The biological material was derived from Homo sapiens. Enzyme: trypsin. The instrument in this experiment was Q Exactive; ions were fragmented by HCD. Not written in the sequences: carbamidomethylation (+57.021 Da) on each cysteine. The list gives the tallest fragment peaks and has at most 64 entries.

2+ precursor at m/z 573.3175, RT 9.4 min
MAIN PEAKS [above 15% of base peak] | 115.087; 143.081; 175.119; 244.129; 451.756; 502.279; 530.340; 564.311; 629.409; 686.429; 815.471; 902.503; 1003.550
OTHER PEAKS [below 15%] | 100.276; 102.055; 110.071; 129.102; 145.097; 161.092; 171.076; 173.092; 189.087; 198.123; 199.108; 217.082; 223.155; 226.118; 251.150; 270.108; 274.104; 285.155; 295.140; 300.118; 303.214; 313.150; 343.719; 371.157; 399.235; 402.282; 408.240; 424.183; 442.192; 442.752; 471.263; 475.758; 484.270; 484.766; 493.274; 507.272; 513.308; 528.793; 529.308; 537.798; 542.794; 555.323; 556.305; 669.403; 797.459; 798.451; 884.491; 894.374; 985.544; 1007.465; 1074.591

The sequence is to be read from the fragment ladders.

At charge 2+, a precursor m/z of 573.3175 gives a neutral mass of 1144.620 Da.

Reading from the C-terminal end, the y series starts at water plus a proton (19.018):
y1 175.119: +156.101 = R
y2 303.214: +128.095 = K
y3 402.282: +99.068 = V
y4 530.340: +128.058 = Q
y5 629.409: +99.069 = V
y6 686.429: +57.020 = G
y7 815.471: +129.042 = E
y8 902.503: +87.032 = S
y9 1003.550: +101.047 = T
y10 1074.591: +71.041 = A
Last y -> MH+ (whole peptide): 71.04 = A

b-ion ladder, read starting at the N-terminus, from a single proton (1.007):
b2 143.081: +142.074 = a mass that would fit A + A
b3 244.129: +101.048 = T

The sequence assigned to this spectrum is AATSEGVQVKR, and its computed mass is 1144.620 Da.

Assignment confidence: high
Peaks accounted for: 175.119 = y_1+, 303.214 = y_2+, 402.282 = y_3+, 530.340 = y_4+, 629.409 = y_5+, 686.429 = y_6+, 343.719 = y_6++, 815.471 = y_7+, 408.240 = y_7++, 902.503 = y_8+, 451.756 = y_8++, 1003.550 = y_9+, 502.279 = y_9++, 1074.591 = y_10+, 537.798 = y_10++, 143.081 = b_2+, 244.129 = b_3+, 513.308 = y_4-NH3+, 669.403 = y_6-NH3+, 797.459 = y_7-H2O+, 798.451 = y_7-NH3+, 399.235 = y_7-H2O++, 884.491 = y_8-H2O+, 442.752 = y_8-H2O++, 985.544 = y_9-H2O+, 493.274 = y_9-H2O++, 528.793 = y_10-H2O++, 226.118 = b_3-H2O+, 313.150 = b_4-H2O+, 442.192 = b_5-H2O+, 115.087 = a_2+, 564.311 = precursor-H2O++, 145.097 = int(AT-CO), 161.092 = int(TS-CO), 171.076 = int(TS-H2O), 173.092 = int(AT), 189.087 = int(TS), 217.082 = int(SE), 274.104 = int(SEG), 285.155 = int(GVQ), 102.055 = Imm-E